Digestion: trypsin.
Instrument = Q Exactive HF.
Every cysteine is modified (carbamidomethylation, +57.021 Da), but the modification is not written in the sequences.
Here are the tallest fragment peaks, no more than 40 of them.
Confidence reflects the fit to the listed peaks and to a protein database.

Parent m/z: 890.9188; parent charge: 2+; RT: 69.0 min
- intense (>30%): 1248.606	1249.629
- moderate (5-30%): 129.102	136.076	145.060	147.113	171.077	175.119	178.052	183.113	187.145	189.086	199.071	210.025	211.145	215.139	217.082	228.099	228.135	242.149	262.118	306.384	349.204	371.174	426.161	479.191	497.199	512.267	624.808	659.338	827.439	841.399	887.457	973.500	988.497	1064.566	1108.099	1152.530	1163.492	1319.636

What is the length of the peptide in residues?
The peptide is 16 residues long.

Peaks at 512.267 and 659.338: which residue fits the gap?
With a residue mass of 147.068, phenylalanine (F) matches the gap of 147.071.

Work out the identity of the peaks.
ion	m/z
y1	147.11
y3	349.20
y4	512.27
y5	659.34
y7	887.46
y8	988.50
y10	1248.61
y10 2+	624.81
y11	1319.64
b2	189.09
y1-H2O	129.10
b2-H2O	171.08
b3-H2O	228.10
int GS	145.06
int SE-H2O	199.07
int SE	217.08
immonium Y	136.08

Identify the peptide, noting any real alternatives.
STGSEAPYTDLFYTTK, near certain

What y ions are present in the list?
y1, y3, y4, y5, y7, y8, y10 and y11.

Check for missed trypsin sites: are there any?
Zero.

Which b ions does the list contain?
b2.